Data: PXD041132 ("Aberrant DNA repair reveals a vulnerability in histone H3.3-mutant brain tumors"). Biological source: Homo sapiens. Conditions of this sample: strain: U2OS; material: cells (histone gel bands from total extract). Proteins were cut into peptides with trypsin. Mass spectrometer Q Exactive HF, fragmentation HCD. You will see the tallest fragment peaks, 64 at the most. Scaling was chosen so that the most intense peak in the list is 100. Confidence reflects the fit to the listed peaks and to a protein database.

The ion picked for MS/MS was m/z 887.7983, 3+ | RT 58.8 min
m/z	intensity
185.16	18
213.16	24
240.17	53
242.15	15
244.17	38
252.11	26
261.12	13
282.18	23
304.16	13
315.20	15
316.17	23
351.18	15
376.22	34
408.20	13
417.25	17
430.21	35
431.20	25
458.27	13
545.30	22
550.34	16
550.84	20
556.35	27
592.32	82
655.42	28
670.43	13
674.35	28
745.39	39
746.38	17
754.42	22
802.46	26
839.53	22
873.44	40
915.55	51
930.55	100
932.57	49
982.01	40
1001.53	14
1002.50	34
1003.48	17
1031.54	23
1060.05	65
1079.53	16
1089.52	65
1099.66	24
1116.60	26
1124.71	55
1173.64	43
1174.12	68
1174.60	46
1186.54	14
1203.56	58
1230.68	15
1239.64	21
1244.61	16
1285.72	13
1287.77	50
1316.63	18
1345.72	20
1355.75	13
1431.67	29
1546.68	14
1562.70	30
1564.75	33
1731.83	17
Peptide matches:
1. NHVGK(prop)PLLK(prop)MDLNSEQAEQLER	0.90
Molecular formula: C114H189N33O38S | Monoisotopic mass: 2660.3592 Da | Backbone bonds with an ion: 18 of 21 | Taxon: Homo sapiens | Precursor neutral mass: 2660.373 Da | Order taken from the database: N1-H2, P6-L7, E21-R22
Ions assigned:
185.16	18	?
213.16	24	?
240.17	53	?
242.15	15	?
244.17	38	?
252.11	26	b2
261.12	13	?
282.18	23	?
304.16	13	y2
315.20	15	?
316.17	23	?
351.18	15	b3
376.22	34	?
408.20	13	b4
417.25	17	y3
430.21	35	?
431.20	25	internal-K(prop)MD
458.27	13	b8++
545.30	22	y4
550.34	16	b9++
550.84	20	b9++ M+1
556.35	27	?
592.32	82	b5
655.42	28	?
670.43	13	?
674.35	28	y5
745.39	39	y6
746.38	17	?
754.42	22	internal-PLLK(prop)MD
802.46	26	b7
839.53	22	?
873.44	40	y7
915.55	51	b8
930.55	100	?
932.57	49	?
982.01	40	?
1001.53	14	?
1002.50	34	y8
1003.48	17	?
1031.54	23	?
1060.05	65	?
1079.53	16	?
1089.52	65	y9
1099.66	24	b9
1116.60	26	?
1124.71	55	?
1173.64	43	?
1174.12	68	?
1174.60	46	?
1186.54	14	y10-NH3
1203.56	58	y10
1230.68	15	?
1239.64	21	?
1244.61	16	?
1285.72	13	?
1287.77	50	?
1316.63	18	y11
1345.72	20	b11
1355.75	13	?
1431.67	29	y12
1546.68	14	?
1562.70	30	y13
1564.75	33	?
1731.83	17	?